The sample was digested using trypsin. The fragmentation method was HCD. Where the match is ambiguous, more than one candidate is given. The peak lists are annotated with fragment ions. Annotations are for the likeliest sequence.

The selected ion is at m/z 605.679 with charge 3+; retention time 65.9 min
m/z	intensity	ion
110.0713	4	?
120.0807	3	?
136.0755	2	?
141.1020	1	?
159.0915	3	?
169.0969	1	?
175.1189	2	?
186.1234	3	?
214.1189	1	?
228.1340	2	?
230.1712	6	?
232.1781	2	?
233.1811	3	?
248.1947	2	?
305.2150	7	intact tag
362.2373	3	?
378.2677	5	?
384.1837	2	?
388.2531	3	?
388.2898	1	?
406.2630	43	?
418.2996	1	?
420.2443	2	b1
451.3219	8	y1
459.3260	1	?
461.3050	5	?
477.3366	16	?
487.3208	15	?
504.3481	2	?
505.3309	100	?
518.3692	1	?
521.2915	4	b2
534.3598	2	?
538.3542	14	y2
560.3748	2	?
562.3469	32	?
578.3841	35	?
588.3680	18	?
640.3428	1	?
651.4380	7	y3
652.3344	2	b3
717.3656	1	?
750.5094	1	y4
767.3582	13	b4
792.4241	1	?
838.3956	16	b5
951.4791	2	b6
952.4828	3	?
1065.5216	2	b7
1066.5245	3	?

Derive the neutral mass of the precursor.
Mass (neutral) 1814.015 Da, computed as (m/z − 1.00728) × 3.

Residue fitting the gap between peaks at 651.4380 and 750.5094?
The two peaks differ by 99.0714; this matches valine (V), residue mass 99.0684.

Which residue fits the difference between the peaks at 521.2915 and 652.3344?
The observed gap, 131.0429, agrees with the residue mass of methionine (M), 131.0405.

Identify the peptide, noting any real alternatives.
* (+304.21)-DTMDAINVLSK(+304.21)	high, 99%

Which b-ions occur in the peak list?
b1, b2, b3, b4, b5, b6 and b7.